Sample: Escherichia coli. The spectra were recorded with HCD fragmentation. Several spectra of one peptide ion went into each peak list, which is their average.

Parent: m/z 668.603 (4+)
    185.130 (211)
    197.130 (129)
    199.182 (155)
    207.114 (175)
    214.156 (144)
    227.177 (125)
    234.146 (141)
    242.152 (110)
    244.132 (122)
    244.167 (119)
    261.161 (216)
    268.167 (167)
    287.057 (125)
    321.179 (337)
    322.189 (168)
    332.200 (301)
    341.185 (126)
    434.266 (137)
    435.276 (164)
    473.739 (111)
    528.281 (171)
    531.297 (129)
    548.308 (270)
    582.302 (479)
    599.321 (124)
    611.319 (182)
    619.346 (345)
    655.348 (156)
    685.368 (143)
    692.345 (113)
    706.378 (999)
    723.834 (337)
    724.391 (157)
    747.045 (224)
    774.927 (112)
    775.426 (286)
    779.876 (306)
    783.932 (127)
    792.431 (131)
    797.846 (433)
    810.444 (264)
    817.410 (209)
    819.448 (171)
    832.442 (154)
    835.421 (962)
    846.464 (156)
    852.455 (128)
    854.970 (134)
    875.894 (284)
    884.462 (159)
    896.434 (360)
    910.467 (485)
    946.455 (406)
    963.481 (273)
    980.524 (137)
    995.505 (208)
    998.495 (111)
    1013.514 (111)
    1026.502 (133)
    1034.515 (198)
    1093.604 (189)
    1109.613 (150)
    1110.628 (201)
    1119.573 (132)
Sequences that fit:
1. QLEKELQQLKEQAAAQESANLSSK (prob. 0.99)
PTMs: none
Elemental formula: C112H191N33O42
Theoretical neutral mass: 2670.3824 Da
Share of listed intensity explained: 46%
Protein match: Alanine--tRNA ligase (alaS, P00957)
Order not fixed by the main ion series: Q1-L2, E3-L9, K10-A13, S23-K24
Assignments:
ion	m/z
y2	234.146
y3	321.179
y4	434.266
y5	548.308
y6	619.346
y7	706.378
y8	835.421
y9	963.481
y10	1034.515
b2	242.152
b9	1110.628
b13^2	783.932
b14^2	819.448
b15^2	854.970
b20^2	1119.573
y8-18	817.410
y9-17	946.455
b6-17	724.391
b7-17	852.455
b9-17	1093.604
b13-18^2	774.927
b13-17^2	775.426
b14-18^2	810.444
b15-17^2	846.464
a2	214.156